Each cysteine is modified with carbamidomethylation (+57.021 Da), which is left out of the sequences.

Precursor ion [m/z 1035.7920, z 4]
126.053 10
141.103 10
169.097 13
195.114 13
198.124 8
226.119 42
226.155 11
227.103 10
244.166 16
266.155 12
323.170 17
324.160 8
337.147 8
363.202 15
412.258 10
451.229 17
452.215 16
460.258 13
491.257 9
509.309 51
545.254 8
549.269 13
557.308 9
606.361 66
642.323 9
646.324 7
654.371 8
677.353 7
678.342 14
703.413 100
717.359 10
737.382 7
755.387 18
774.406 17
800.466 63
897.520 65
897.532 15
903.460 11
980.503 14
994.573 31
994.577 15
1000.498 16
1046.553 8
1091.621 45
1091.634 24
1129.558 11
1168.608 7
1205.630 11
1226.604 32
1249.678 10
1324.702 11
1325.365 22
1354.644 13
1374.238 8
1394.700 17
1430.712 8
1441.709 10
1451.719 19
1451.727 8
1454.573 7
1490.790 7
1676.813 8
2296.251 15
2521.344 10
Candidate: APPPQPEPKPEPEPQPQPQPQPIKEEASPPPPPPPPAPK - 99%
Modified residues: none | Calculated mass: 4139.1368 Da | Precursor mass error: +0.5 ppm | Intensity explained: 68% | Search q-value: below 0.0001 | Neutral mass: 4139.139 Da | Order not shown by the fragments: A1-P2, P6-E7, P8-E11, P12-E13, P14-Q15, P16-Q17, P18-E26, A27-S28, P36-A37, P38-K39
Peak assignments: y7 703.413, y6 606.361, y9 897.520, y8 800.466, y5 509.309, y11 1091.621, internal-PQ 226.119, y10 994.573, internal-PQPQ 451.229, internal-PPQ 323.170, b13 1394.700, internal-PQPE 452.215, y2 244.166, b4 363.202, y22 2296.251, internal-PEPKPE 678.342, b2 169.097, internal-PPPPA 460.258, internal-PPQPE 549.269, internal-PP 195.114, b3 266.155, y2-18 226.155, y37(3+) 1324.702, y4 412.258, b7 717.359, y13 1249.678, a2 141.103, y24 2521.344, internal-PE 227.103, internal-PPPPPA 557.308, b5 491.257, internal-PQ-28 198.124, internal-PPPQPE 646.324, b11 1168.608, b14-18(2+) 737.382

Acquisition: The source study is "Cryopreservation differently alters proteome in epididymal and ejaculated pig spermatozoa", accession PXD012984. The biological material was derived from Sus scrofa domesticus. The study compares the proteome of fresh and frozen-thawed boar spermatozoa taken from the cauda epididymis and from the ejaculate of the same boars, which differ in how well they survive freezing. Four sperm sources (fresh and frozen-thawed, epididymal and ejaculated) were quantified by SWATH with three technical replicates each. Sample conditions: material: spermatozoa. The sample was digested using trypsin. Data acquired on TripleTOF 5600.